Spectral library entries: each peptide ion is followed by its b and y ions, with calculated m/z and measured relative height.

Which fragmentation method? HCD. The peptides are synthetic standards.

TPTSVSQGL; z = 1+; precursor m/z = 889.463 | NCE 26
199.108 ... 16% "b2"
300.155 ... 14% "b3"
317.182 ... 14% "y3"
387.187 ... 45% "b4"
404.214 ... 25% "y4"
486.256 ... 100% "b5"
503.282 ... 14% "y5"
573.288 ... 64% "b6"
590.314 ... 39% "y6"
691.362 ... 12% "y7"
701.346 ... 80% "b7"
758.368 ... 38% "b8"
788.415 ... 20% "y8"

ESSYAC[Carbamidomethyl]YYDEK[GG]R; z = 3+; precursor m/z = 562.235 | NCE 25
175.119 ... 6% "y1"
209.132 ... 2% "y2^2+"
217.082 ... 5% "b2"
273.653 ... 2% "y3^2+"
331.167 ... 8% "y4^2+"
412.698 ... 15% "y5^2+"
417.257 ... 11% "y2"
467.177 ... 2% "b4"
494.230 ... 18% "y6^2+"
538.214 ... 2% "b5"
546.299 ... 15% "y3"
574.245 ... 64% "y7^2+"
609.764 ... 100% "y8^2+"
661.326 ... 55% "y4"
691.296 ... 34% "y9^2+"
698.245 ... 3% "b6"
734.812 ... 25% "y10^2+"
778.328 ... 7% "y11^2+"
824.390 ... 56% "y5"
987.453 ... 44% "y6"
1147.484 ... 10% "y7"
1218.521 ... 5% "y8"

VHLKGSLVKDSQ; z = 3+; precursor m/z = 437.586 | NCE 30
147.076 ... 43% "y1"
234.108 ... 14% "y2"
237.135 ... 100% "b2"
239.660 ... 1% "b4^2+"
268.171 ... 2% "b5^2+"
288.653 ... 3% "y5^2+"
311.687 ... 6% "b6^2+"
349.135 ... 5% "y3"
350.219 ... 31% "b3"
368.229 ... 13% "b7^2+"
417.763 ... 7% "b8^2+"
477.230 ... 56% "y4"
478.314 ... 5% "b4"
481.269 ... 18% "y9^2+"
535.335 ... 5% "b5"
537.811 ... 31% "y10^2+"
539.324 ... 11% "b10^2+"
576.299 ... 55% "y5"
582.840 ... 11% "b11^2+"
606.341 ... 36% "y11^2+"
622.367 ... 8% "b6"
689.383 ... 6% "y6"
735.451 ... 16% "b7"
776.415 ... 4% "y7"
833.436 ... 22% "y8"
961.531 ... 9% "y9"
1074.615 ... 1% "y10"

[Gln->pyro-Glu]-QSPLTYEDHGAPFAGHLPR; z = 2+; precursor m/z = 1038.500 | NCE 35
175.119 ... 12% "y1"
272.172 ... 43% "y2"
296.124 ... 37% "b3"
385.256 ... 14% "y3"
409.208 ... 19% "b4"
483.269 ... 2% "y9^2+"
510.256 ... 31% "b5"
522.315 ... 9% "y4"
579.336 ... 17% "y5"
580.310 ... 23% "y11^2+"
637.823 ... 6% "y12^2+"
650.373 ... 13% "y6"
702.344 ... 4% "y13^2+"
783.876 ... 8% "y14^2+"
797.442 ... 6% "y7"
802.362 ... 1% "b7"
834.400 ... 7% "y15^2+"
890.942 ... 1% "y16^2+"
894.494 ... 100% "y8"
939.468 ... 5% "y17^2+"
965.532 ... 23% "y9"
1022.553 ... 76% "y10"
1054.448 ... 11% "b9"
1111.469 ... 16% "b10"
1159.612 ... 47% "y11"
1182.506 ... 16% "b11"
1274.639 ... 21% "y12"
1403.682 ... 16% "y13"
1426.627 ... 2% "b13"
1497.664 ... 2% "b14"
1554.686 ... 4% "b15"
1566.745 ... 11% "y14"
1667.792 ... 5% "y15"
1691.745 ... 3% "b16"
1780.877 ... 1% "y16"